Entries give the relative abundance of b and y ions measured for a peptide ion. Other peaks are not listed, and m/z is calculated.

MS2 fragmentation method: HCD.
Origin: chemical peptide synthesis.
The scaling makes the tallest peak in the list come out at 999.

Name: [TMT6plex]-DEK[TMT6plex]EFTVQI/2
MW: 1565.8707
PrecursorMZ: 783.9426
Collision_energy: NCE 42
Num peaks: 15
132.102 63 y1
260.160 74 y2
345.197 494 b1
474.240 326 b2
480.774 925 b4^2+
554.308 904 b5^2+
604.832 999 b6^2+
654.366 221 b7^2+
718.395 116 b8^2+
831.498 84 b3
960.540 168 b4
1093.646 21 y7
1107.609 126 b5
1208.656 84 b6
1307.725 21 b7

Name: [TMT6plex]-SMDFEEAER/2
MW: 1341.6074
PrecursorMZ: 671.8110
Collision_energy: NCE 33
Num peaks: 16
175.119 819 y1
304.162 30 y2
317.202 140 b1
375.199 430 y3
448.243 110 b2
504.241 340 y4
563.270 999 b3
633.284 40 y5
710.338 290 b4
780.352 949 y6
839.381 589 b5
895.379 110 y7
968.423 629 b6
1026.420 190 y8
1039.460 330 b7
1168.503 400 b8

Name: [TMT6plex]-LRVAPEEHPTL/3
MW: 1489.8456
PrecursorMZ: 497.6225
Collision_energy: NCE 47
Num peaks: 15
132.102 120 y1
233.150 440 y2
250.181 260 b2^2+
299.716 50 b3^2+
330.202 140 y3
335.234 200 b4^2+
343.254 220 b1
383.760 160 b5^2+
448.282 999 b6^2+
512.803 519 b7^2+
598.424 60 b3
669.461 120 b4
766.514 20 b5
895.556 410 b6
1024.599 210 b7

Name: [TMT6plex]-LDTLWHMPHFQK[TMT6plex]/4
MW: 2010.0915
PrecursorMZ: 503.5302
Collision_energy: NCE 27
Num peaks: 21
326.205 363 y3^2+
376.276 363 y1
385.209 454 y7^3+
394.734 182 y4^2+
443.261 454 y5^2+
447.236 454 y8^3+
454.239 182 b9^3+
458.281 363 b2
498.279 272 b6^2+
508.781 454 y6^2+
518.613 363 y10^3+
545.948 91 b11^3+
559.329 545 b3
563.799 91 b7^2+
577.311 999 y7^2+
651.403 91 y3
670.350 454 y8^2+
672.413 726 b4
680.855 363 b9^2+
858.492 182 b5
885.514 182 y5

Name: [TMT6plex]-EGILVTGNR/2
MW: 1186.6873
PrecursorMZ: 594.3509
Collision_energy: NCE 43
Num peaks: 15
175.119 639 y1
289.162 50 y2
346.183 130 y3
359.213 300 b1
416.234 460 b2
447.231 160 y4
529.318 969 b3
546.299 120 y5
642.402 999 b4
659.383 190 y6
741.471 310 b5
772.468 60 y7
829.489 360 y8
842.518 80 b6
899.540 50 b7

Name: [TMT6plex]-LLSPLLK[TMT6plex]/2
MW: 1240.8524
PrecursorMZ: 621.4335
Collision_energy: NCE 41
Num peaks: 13
343.254 999 b1
350.252 10 y4^2+
376.276 639 y1
456.338 649 b2
489.360 440 y2
543.370 649 b3
602.444 100 y3
640.423 20 b4
699.497 889 y4
753.507 230 b5
786.529 420 y5
866.591 110 b6
899.613 270 y6

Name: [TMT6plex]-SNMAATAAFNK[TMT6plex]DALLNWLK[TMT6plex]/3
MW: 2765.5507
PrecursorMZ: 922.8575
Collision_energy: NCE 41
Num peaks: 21
317.202 450 b1
376.276 999 y1
431.245 859 b2
489.360 500 y2
562.286 749 b3
633.323 899 b4
675.439 320 y3
704.360 609 b5
789.482 300 y4
805.408 679 b6
840.943 470 b12^2+
876.445 789 b7
902.566 180 y5
933.003 120 b14^2+
947.482 430 b8
989.545 50 b15^2+
1015.650 70 y6
1046.567 70 b16^2+
1086.687 100 y7
1094.550 140 b9
1208.593 100 b10

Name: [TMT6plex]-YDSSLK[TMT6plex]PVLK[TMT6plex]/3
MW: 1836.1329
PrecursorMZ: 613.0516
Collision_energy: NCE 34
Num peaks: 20
343.244 20 y4^2+
376.276 180 y1
393.234 80 b1
489.360 150 y2
508.260 280 b2
521.873 120 y5^2+
576.837 999 b6^2+
578.415 50 y6^2+
588.428 30 y3
595.292 30 b3
621.931 40 y7^2+
625.363 30 b7^2+
665.447 390 y8^2+
674.897 120 b8^2+
682.325 60 b4
685.481 559 y4
722.961 100 y9^2+
731.440 70 b9^2+
795.409 50 b5
1152.667 20 b6

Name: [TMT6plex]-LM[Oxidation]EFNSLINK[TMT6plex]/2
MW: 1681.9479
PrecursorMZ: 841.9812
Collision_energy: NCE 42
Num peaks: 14
343.254 999 b1
376.276 699 y1
490.319 949 y2
603.403 470 y3
619.332 90 b3
716.487 210 y4
766.401 40 b4
803.519 200 y5
880.444 40 b5
917.562 130 y6
967.476 40 b6
1064.630 70 y7
1080.560 30 b7
1193.673 50 y8

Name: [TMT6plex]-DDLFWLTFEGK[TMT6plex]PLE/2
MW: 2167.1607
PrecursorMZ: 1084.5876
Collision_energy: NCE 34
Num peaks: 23
261.145 30 y2
345.197 260 b1
358.197 120 y3
460.224 999 b2
573.308 490 b3
715.455 100 y4
720.377 729 b4
772.477 330 y5
901.519 140 y6
905.993 440 b11^2+
954.519 20 b12^2+
1011.061 60 b13^2+
1019.540 280 b6
1048.588 150 y7
1120.588 120 b7
1149.635 220 y8
1262.719 130 y9
1267.656 30 b8
1396.699 80 b9
1448.799 100 y10
1453.720 20 b10
1595.867 30 y11
1708.951 20 y12

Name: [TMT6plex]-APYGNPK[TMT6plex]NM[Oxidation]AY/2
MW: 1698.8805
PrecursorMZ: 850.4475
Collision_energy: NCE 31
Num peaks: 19
301.207 999 b1
398.260 30 b2
561.323 90 b3
593.853 200 b7^2+
618.345 100 b4
650.874 330 b8^2+
651.821 10 y9^2+
700.348 200 y10^2+
724.392 110 b9^2+
732.388 390 b5
759.911 130 b10^2+
829.441 20 b6
871.455 30 y5
968.507 220 y6
1082.550 40 y7
1139.572 90 y8
1186.698 20 b7
1302.635 30 y9
1399.688 300 y10